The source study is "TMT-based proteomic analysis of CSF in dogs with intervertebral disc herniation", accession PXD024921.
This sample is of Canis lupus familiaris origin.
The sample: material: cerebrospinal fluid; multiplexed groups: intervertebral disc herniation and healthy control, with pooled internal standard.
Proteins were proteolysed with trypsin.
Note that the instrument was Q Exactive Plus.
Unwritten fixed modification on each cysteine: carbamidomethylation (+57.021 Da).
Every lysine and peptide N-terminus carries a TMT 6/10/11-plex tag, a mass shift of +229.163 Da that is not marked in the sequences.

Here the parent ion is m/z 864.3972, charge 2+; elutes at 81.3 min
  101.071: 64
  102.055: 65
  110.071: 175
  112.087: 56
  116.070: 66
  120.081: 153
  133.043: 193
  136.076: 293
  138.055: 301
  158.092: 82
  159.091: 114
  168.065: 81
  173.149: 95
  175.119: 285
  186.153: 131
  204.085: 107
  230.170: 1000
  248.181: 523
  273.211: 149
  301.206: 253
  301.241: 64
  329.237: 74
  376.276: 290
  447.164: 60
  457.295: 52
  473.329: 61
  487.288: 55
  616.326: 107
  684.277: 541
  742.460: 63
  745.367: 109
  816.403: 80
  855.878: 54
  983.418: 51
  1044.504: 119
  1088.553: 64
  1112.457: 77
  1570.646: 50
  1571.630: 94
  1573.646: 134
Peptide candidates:
1) AWEEALDGYCER (very high)
Modified residues: only the fixed ones
Elemental formula: C72[13C]4H111N18[15N]O25S
Precursor mass error: -1.5 ppm
Backbone bonds with an ion: 7 of 11
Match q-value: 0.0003
Protein: Extracellular matrix protein 1 (ECM1, A0A8I3P5P0)
Residues: 383-394
Species: Canis lupus
Annotation:
  101.071: 64 (n/a)
  102.055: 65 (Imm-E)
  110.071: 175 (n/a)
  112.087: 56 (Imm-R-NH3)
  116.070: 66 (n/a)
  120.081: 153 (n/a)
  133.043: 193 (Imm-C(cam))
  136.076: 293 (Imm-Y)
  138.055: 301 (n/a)
  158.092: 82 (y(1)-NH3)
  159.091: 114 (Imm-W)
  168.065: 81 (n/a)
  173.149: 95 (n/a)
  175.119: 285 (y(1))
  186.153: 131 (n/a)
  204.085: 107 (n/a)
  230.170: 1000 (whole tag)
  248.181: 523 (n/a)
  273.211: 149 (a(1))
  301.206: 253 (b(1))
  301.241: 64 (n/a)
  329.237: 74 (n/a)
  376.276: 290 (n/a)
  447.164: 60 (y(3)-NH3)
  457.295: 52 (n/a)
  473.329: 61 (n/a)
  487.288: 55 (b(2))
  616.326: 107 (b(3))
  684.277: 541 (y(5))
  742.460: 63 (n/a)
  745.367: 109 (b(4))
  816.403: 80 (b(5))
  855.878: 54 (precursor-NH3^2)
  983.418: 51 (y(8))
  1044.504: 119 (b(7))
  1088.553: 64 (n/a)
  1112.457: 77 (y(9))
  1570.646: 50 (n/a)
  1571.630: 94 (n/a)
  1573.646: 134 (n/a)